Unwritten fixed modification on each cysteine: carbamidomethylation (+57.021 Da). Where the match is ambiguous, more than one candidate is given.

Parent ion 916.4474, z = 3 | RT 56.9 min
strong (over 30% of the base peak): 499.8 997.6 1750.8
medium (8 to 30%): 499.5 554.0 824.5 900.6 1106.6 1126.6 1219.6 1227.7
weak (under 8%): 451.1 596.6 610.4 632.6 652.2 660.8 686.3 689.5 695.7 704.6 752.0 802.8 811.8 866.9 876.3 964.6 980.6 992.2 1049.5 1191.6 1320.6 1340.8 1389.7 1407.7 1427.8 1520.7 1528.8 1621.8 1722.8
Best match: SGRFSCEPAGGLTSLTEPPNGPGFGVR (very strong)
Explained intensity: 85%; Taxon: Pogona vitticeps; Precursor neutral mass: 2746.320 Da; Residues whose order the peaks leave open: S1-E7, P8-G10, P19-N20, G21-R27
Ion assignments:
y7 689.5
y9 900.6
y10 997.6
y10++ 499.8
y11 1126.6
y12 1227.7
y13 1340.8
y14 1427.8
y15 1528.8
b7 824.5
b10 1049.5
b11 1106.6
b11++ 554.0
b12 1219.6
b12++ 610.4
b13 1320.6
b13++ 660.8
b14 1407.7
b14++ 704.6
b15 1520.7
b16 1621.8
b17 1750.8
y10-NH3 980.6
b14-H2O 1389.7
b15-H2O++ 752.0
b17-H2O++ 866.9
a12 1191.6

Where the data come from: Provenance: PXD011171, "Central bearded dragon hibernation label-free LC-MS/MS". The sample analysed here came from Pogona vitticeps. Peptides were generated by digestion with trypsin. Analysis was carried out on Orbitrap Fusion Lumos. MS2 resolution: low (0.5 m/z tolerance).